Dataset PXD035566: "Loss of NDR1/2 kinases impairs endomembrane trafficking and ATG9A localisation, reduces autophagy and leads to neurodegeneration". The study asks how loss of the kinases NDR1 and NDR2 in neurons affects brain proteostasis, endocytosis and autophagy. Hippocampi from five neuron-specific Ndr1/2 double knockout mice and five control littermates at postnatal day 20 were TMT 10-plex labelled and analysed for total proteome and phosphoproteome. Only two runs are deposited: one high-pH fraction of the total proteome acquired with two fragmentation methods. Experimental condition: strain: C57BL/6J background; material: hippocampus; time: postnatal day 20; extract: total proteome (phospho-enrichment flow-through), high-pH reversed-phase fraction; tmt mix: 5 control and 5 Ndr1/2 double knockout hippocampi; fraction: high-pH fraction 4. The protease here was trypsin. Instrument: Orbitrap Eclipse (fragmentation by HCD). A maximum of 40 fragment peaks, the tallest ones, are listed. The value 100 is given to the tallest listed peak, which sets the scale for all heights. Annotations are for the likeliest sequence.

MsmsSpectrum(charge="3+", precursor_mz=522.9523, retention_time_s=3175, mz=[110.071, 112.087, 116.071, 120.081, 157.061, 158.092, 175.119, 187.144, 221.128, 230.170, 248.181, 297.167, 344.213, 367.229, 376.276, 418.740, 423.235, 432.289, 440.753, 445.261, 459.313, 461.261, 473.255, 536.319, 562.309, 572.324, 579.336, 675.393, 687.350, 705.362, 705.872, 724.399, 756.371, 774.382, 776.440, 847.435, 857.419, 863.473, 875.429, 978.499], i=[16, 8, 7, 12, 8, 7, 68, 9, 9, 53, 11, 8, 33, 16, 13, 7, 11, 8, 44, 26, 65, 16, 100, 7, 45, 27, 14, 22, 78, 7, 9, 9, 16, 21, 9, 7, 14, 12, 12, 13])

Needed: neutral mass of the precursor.
1565.835 Da, the result of (m/z minus 1.00728) times 3.

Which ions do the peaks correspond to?
y1 175.12
y4 579.34
y7^2 440.75
b1 344.21
b2 473.26
b3 572.32
b4 687.35
b5 774.38
b6 875.43
y1-NH3 158.09
y3-NH3 461.26
y4-NH3 562.31
y5-NH3 675.39
y6-NH3 776.44
y7-NH3 863.47
y8-NH3 978.50
b5-H2O 756.37
b6-H2O 857.42
a2 445.26
a6 847.44
imm. R-NH3 112.09
imm. F 120.08
intact tag 230.17

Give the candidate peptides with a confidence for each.
[TMT6plex]-NEVDSTLTFRR
How sure: very strong, 99%
Could also be: none

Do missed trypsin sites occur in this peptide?
Yes, 1: after R10.

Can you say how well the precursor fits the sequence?
The theoretical value, m/z 522.9528, yields a relative error of -0.9 ppm.

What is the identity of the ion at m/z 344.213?
At m/z 344.213 the ion is b1, which denotes the first residue (N), charge 1+.

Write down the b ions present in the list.
b1, b2, b3, b4, b5 and b6.